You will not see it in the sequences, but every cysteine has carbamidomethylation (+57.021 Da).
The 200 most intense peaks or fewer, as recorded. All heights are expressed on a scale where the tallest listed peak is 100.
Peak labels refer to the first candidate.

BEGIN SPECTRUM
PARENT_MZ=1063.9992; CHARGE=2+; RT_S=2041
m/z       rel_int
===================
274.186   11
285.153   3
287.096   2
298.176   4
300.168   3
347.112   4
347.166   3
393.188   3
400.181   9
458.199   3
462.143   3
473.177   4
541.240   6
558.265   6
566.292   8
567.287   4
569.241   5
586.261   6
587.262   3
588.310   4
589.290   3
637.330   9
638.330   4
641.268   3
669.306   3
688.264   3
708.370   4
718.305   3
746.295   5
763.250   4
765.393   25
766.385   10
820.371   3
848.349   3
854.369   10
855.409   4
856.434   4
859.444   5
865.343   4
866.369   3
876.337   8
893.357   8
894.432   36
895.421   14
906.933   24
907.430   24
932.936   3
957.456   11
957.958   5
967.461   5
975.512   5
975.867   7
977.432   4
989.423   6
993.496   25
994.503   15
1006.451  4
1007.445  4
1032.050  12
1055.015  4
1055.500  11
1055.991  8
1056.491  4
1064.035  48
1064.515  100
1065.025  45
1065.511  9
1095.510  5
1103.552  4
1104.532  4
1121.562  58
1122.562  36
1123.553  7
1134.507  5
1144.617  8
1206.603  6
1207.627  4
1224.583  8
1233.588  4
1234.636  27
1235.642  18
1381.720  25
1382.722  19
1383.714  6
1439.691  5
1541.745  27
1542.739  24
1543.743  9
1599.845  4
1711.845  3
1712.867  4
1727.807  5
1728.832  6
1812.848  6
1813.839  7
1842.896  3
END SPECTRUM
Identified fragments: 274.186: y2 +VR | 566.292: y4 +YE | 637.330: y5 +A | 708.370: y6 +A | 765.393: y7 +G | 894.432: y8 +E | 993.496: y9 +V | 1121.562: y10 +Q | 1234.636: y11 +I | 1381.720: y12 +F | 1541.745: y13 +C | 1727.807: y14 +W | 1007.445: y17++ +GND | 285.153: b3 +IGN | 400.181: b4 +D | 586.261: b5 +W | 746.295: b6 +C | 893.357: b7 +F | 1006.451: b8 +I | 1134.507: b9 +Q | 1233.588: b10 +V | 1103.552: y10-H2O | 1104.532: y10-NH3 | 855.409: y14-H2O++ | 569.241: b5-NH3 | 876.337: b7-NH3 | 989.423: b8-NH3 | 558.265: a5 | 1055.015: precursor-H2O++ | 1055.500: precursor-NH3++ | 287.096: internal GND | 462.143: internal DWC | 473.177: internal GNDW | 587.262: b5 iso1 | 638.330: y5 iso1 | 994.503: y9 iso1 | 1122.562: y10 iso1 | 1235.642: y11 iso1 | 1382.722: y12 iso1 | 1383.714: y12 iso2 | 1542.739: y13 iso1 | 1543.743: y13 iso2
Peptide: IGNDWCFIQVEGAAYEVR, near certain, 99%
Bonds covered: 14 of 17
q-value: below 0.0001
Precursor neutral mass: 2125.984 Da

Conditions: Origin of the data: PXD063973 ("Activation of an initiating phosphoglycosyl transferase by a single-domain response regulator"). The material is from Myxococcus xanthus DK 1622. Sample conditions: strain: DK1622 background; material: cells. The digestion used trypsin. Data were collected with HCD fragmentation on Orbitrap Exploris 480.